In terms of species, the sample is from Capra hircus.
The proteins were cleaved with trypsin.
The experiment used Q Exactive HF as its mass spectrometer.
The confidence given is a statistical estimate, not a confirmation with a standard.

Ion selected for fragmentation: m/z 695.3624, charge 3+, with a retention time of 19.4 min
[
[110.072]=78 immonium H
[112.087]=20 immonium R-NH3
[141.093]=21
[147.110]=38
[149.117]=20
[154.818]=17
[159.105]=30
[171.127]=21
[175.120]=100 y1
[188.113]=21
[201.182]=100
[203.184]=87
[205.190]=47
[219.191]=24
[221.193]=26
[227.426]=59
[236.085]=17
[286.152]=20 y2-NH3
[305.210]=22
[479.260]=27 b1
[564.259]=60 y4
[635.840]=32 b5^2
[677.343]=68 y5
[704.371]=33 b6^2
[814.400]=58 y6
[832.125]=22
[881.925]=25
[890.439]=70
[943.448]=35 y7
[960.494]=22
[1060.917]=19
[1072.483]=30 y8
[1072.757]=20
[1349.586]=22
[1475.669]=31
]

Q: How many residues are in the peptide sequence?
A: The peptide has 11 residues.

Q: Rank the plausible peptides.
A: [iTRAQ8plex]-C[Propionamide]TK[iTRAQ8plex]EEHLC[Carbamidomethyl]TQR
Certainty: 90%

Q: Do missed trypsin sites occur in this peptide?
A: Missed after K3; count 1.

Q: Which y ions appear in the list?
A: y1, y4, y5, y6, y7 and y8.

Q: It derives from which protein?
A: Tropomyosin alpha-3 chain (LOC108637378, A0A452EFP9), residues 214 to 224; number of other genes with the same peptide: 3.

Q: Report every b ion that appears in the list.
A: b1, b5 and b6.